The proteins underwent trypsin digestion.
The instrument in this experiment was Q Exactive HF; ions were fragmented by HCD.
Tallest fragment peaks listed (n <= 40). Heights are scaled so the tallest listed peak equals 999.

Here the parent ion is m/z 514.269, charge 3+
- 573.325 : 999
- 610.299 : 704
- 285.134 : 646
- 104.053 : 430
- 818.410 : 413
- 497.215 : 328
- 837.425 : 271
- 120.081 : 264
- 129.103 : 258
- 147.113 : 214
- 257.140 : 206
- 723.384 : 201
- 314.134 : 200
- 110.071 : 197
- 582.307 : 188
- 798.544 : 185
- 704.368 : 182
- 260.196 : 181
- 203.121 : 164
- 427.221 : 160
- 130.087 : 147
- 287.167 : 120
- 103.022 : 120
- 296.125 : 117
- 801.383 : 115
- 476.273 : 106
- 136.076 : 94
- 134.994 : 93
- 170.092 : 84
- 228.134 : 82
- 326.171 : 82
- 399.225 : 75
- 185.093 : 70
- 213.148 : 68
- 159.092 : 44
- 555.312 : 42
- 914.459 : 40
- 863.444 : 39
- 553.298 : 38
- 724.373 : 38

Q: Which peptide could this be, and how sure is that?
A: HFPDILNMPSELK, very high, 99%

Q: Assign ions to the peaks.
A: 104.05 immonium M; 110.07 immonium H; 120.08 immonium F; 129.10 y1-H2O; 130.09 y1-NH3; 147.11 y1; 185.09 internal PS; 228.13 internal LN; 257.14 a2; 260.20 y2; 285.13 b2; 287.17 y5 2+; 296.13 internal PSE-H2O; 314.13 internal PSE; 326.17 internal PDI; 427.22 internal PSEL; 476.27 y4; 497.22 b4; 553.30 internal PDILN; 555.31 y5-H2O; 573.33 y5; 582.31 a5; 610.30 b5; 704.37 y6; 723.38 b6; 801.38 y7-NH3; 818.41 y7; 837.43 b7; 914.46 y8-NH3

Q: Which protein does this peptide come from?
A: Disheveled-associated activator of morphogenesis 2 (Daam2, Q80U19), residues 900 to 912.

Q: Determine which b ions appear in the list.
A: b2, b4, b5, b6 and b7.

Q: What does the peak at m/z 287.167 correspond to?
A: At m/z 287.167 the ion is y5 2+, which denotes the last 5 residues (PSELK), charge 2+.